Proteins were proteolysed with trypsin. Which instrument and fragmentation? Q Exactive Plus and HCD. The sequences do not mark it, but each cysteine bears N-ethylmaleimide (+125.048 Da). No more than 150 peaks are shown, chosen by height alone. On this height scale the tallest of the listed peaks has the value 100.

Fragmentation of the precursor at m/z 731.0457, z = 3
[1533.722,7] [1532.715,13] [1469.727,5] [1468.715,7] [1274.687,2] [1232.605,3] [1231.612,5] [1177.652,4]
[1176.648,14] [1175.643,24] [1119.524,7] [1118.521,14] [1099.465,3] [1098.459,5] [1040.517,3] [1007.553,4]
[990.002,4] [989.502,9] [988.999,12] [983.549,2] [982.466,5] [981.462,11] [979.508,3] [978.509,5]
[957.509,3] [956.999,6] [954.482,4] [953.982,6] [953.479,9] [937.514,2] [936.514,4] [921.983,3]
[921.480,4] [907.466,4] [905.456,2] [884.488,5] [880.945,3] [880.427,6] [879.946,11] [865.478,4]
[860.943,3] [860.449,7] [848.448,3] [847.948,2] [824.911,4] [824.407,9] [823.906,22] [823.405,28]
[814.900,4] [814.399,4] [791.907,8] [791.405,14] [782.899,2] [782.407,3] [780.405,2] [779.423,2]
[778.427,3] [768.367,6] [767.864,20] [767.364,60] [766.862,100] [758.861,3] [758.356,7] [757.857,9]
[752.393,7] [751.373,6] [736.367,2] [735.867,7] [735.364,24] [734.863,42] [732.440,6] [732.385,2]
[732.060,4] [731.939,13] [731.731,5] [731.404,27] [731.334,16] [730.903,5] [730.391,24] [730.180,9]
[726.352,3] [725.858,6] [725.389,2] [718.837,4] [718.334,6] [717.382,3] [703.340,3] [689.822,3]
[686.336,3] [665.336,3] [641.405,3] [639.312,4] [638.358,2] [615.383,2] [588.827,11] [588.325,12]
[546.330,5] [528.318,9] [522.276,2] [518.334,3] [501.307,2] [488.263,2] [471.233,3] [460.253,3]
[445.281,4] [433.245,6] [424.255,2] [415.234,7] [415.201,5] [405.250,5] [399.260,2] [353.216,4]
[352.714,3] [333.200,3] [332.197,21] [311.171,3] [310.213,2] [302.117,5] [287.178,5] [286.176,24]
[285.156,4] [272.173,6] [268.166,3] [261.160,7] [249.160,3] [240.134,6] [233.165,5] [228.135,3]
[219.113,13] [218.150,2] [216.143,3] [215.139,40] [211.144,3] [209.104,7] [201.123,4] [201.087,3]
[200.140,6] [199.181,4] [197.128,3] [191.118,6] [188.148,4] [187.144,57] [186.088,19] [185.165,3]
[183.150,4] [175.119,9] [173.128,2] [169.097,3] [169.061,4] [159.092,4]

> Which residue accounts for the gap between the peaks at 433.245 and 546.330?
Observed 113.085, residue mass 113.084, matched to leucine or isoleucine (L/I).

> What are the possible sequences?
TLAFLLPGM(ox)IHTEYQSTPR (high)

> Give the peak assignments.
y1 (175.119), LP-CO internal (183.150), a2 (187.144), a2 M+1 (188.148), AF-CO internal (191.118), b2-H2O (197.128), LP internal (211.144), b2 (215.139), b2 M+1 (216.143), AF internal (219.113), FL-CO internal (233.165), FL internal (261.160), b3-H2O (268.166), y2 (272.173), b3 (286.176), b3 M+1 (287.178), PGM(ox) internal (302.117), LAF internal (332.197), LAF internal M+1 (333.200), a4 (405.250), LPGM(ox) internal (415.201), b4-H2O (415.234), b4 (433.245), LAFL internal (445.281), y4 (460.253), a5 (518.334), b5-H2O (528.318), b5 (546.330), b6-H2O (641.405), y12-CH4SO++ (686.336), y11++ (689.822), y12++ (718.334), y12++ M+1 (718.837), y13-CH4SO++ (734.863), y13-CH4SO++ M+1 (735.364), y13-CH4SO++ M+2 (735.867), y13-CH4SO++ M+3 (736.367), y6 (751.373), y13-H2O++ (757.857), y13-H2O++ M+1 (758.356), y13-H2O++ M+2 (758.861), y13++ (766.862), y13++ M+1 (767.364), y13++ M+2 (767.864), y13++ M+3 (768.367), y14-CH4SO++ (791.405), y14-CH4SO++ M+1 (791.907), y14-H2O++ (814.399), y14-H2O++ M+1 (814.900), y14++ (823.405), y14++ M+1 (823.906), y14++ M+2 (824.407), y14++ M+3 (824.911), y15-CH4SO++ (847.948), y15-CH4SO++ M+1 (848.448), y15++ (879.946), y16-CH4SO++ (921.480), y16-CH4SO++ M+1 (921.983), y16++ (953.479), y16++ M+1 (953.982), y16++ M+2 (954.482), y17-CH4SO++ (956.999), y8 (981.462), y8 M+1 (982.466), y17++ (988.999), y17++ M+1 (989.502), y17++ M+2 (990.002), y9 (1118.521), y9 M+1 (1119.524), y10 (1231.612), y10 M+1 (1232.605), y13-CH4SO (1468.715), y13-CH4SO M+1 (1469.727), y13 (1532.715), y13 M+1 (1533.722)